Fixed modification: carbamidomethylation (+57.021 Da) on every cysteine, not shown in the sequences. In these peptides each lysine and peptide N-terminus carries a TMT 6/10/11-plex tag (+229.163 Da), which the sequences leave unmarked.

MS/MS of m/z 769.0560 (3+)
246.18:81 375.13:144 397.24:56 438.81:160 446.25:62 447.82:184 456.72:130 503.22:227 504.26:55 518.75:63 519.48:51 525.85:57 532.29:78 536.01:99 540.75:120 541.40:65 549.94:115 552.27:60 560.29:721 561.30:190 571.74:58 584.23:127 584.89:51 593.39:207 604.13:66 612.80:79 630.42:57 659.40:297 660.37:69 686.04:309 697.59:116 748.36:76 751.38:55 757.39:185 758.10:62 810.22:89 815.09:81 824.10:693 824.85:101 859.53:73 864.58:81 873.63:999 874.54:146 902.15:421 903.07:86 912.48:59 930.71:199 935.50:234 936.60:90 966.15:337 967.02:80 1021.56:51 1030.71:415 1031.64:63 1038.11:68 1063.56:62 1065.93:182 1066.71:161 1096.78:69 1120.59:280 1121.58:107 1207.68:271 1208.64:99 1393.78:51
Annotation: 397.24 [b2-H2O]; 456.72 [b7 2+]; 532.29 [y10 2+]; 541.40 [y5-H2O]; 549.94 [b8 2+]; 552.27 [b3]; 593.39 [b9 2+]; 612.80 [b10-H2O 2+]; 686.04 [b11 2+]; 697.59 [y13 2+]; 873.63 [b15 2+]; 912.48 [b7]; 935.50 [y9]; 936.60 [y9 isotope]; 1063.56 [y10]; 1120.59 [y11]; 1121.58 [y11 isotope]; 1207.68 [y12]; 1208.64 [y12 isotope]; 1393.78 [y13]
Proposed peptides: {"NAHSATTWSGQYVGGAEARI": "highly likely"}
Mods: only the fixed ones
Molecular formula: C97[13C]4H154N29[15N]O32
Theoretical neutral mass: 2304.1450 Da
Mass error: +0.5 ppm
Share of listed intensity explained: 34%
Bonds covered: 7 of 19
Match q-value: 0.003
Protein match: Streptavidin (P22629)
Observed mass: 2304.146 Da
Peptide ends: one end was not made by the enzyme
Residues the ladder does not order: N1-H3, S4-T7, Y12-G15, A16-I20

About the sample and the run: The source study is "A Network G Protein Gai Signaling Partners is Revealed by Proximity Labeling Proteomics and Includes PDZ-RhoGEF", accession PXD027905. The sample comes from Homo sapiens. Peptides were generated by digestion with trypsin. Instrument = Orbitrap Fusion; fragmentation = CID. Fragments were measured at unit resolution, so match them within 0.5 m/z.